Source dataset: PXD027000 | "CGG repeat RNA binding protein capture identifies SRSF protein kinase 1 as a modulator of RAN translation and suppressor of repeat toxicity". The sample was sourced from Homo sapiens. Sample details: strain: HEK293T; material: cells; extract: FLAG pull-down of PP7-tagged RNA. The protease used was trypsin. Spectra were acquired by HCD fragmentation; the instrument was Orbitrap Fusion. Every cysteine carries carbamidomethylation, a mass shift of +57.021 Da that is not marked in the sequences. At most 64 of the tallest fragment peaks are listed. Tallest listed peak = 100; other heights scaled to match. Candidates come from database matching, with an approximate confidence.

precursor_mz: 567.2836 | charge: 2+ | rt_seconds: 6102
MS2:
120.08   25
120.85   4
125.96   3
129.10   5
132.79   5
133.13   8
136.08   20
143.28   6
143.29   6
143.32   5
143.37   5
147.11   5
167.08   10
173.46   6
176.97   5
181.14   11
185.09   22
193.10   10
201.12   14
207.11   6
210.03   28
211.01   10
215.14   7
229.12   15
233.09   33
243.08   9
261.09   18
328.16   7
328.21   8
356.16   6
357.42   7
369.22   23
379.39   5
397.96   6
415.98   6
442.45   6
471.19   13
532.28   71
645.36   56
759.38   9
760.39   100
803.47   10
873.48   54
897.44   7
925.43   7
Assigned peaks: y1 +R(+6) 181.14, y3 +ST 369.22, y4 +Y 532.28, y5 +I 645.36, y6 +D 760.39, y7 +I 873.48, b2 +EM 261.09, b2-H2O 243.08, b3-H2O 356.16, b4-H2O 471.19, a2 233.09, internal ID-CO 201.12, internal ID 229.12, immonium Y 136.08
Peptide: EMIDIYSTR(+6) (confidence 0.99)
Elemental formula: C42[13C]6H78N12O17S | Explained intensity: 63% | Cleavages seen: 6 of 8 | Taxon: Homo sapiens | Residues whose order the peaks leave open: E1-M2, S7-T8